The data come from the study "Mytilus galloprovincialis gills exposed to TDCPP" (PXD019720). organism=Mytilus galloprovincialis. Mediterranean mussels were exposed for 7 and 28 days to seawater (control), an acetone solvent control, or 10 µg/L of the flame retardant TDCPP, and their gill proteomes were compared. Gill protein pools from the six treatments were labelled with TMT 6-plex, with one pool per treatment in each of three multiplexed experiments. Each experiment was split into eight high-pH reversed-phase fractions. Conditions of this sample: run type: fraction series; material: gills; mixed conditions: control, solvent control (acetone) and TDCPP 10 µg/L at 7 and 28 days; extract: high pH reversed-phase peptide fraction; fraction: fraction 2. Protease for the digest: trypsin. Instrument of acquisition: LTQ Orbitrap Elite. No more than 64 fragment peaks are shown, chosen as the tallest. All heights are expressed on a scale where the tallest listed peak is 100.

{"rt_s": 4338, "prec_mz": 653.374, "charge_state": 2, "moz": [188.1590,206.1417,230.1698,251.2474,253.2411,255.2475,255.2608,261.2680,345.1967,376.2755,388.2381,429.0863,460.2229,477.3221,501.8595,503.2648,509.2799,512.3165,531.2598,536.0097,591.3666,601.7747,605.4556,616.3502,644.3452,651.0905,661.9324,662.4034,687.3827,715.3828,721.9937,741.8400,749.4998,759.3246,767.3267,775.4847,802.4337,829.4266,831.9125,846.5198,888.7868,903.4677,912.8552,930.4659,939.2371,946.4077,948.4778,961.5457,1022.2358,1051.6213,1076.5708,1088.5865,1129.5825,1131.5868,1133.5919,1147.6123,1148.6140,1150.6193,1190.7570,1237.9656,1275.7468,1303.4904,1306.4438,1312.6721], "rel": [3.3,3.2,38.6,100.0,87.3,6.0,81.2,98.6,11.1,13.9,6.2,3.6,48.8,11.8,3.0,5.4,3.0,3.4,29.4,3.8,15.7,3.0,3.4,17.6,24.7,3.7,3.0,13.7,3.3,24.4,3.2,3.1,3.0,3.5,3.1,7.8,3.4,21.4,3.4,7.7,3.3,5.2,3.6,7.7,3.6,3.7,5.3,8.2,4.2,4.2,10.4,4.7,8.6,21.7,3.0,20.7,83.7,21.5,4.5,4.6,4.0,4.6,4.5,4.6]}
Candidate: (tmt)-DDALANTK(tmt)
Reliability: very high, 99%
Modifications: a TMT 6/10/11-plex tag on the N-terminus and a TMT 6/10/11-plex tag on K8
Monoisotopic mass: 1304.7342 Da
Share of listed intensity explained: 32%
Source protein: Rootletin (MGAL_10B030738, A0A8B6DTX0)
Species: Mytilus galloprovincialis
Order taken from the database: none
Annotated peaks: 230.1698: tag ion; 345.1967: b1; 376.2755: y1; 460.2229: b2; 477.3221: y2; 503.2648: a3; 531.2598: b3; 591.3666: y3; 616.3502: a4; 644.3452: b4; 662.4034: y4; 687.3827: a5; 715.3828: b5; 775.4847: y5; 829.4266: b6; 846.5198: y6; 930.4659: b7; 961.5457: y7